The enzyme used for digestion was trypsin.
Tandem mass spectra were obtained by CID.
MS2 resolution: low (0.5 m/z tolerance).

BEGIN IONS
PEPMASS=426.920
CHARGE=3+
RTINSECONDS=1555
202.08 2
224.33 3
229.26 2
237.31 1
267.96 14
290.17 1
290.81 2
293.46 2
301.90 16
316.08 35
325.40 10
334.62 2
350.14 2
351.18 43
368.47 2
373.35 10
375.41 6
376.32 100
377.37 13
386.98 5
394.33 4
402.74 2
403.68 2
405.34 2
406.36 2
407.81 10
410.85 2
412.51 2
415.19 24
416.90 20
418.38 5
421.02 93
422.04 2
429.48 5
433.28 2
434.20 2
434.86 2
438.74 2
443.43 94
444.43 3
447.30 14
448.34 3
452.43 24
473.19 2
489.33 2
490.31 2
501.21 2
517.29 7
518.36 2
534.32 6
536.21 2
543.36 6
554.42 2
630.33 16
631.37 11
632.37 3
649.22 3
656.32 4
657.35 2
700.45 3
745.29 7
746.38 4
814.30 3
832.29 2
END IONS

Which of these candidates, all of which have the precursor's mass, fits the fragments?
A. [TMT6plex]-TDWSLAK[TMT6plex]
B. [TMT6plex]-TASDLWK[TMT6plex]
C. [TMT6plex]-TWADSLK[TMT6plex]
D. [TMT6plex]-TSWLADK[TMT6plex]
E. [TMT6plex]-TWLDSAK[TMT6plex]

[TMT6plex]-TWLDSAK[TMT6plex], choice E. Matched b and y ions by option: 6 for A, 3 for B, 3 for C, 2 for D and 11 for E.

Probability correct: 95%
Peak annotations:
376.32 → y1
443.43 → b6-H2O^2
421.02 → precursor-H2O^3
452.43 → b6^2
416.90 → b5^2
630.33 → b3
267.96 → y3^2
447.30 → y2
377.37 → y1 iso1
325.40 → y4^2
373.35 → b4^2
407.81 → b5-H2O^2
534.32 → y3
448.34 → y2 iso1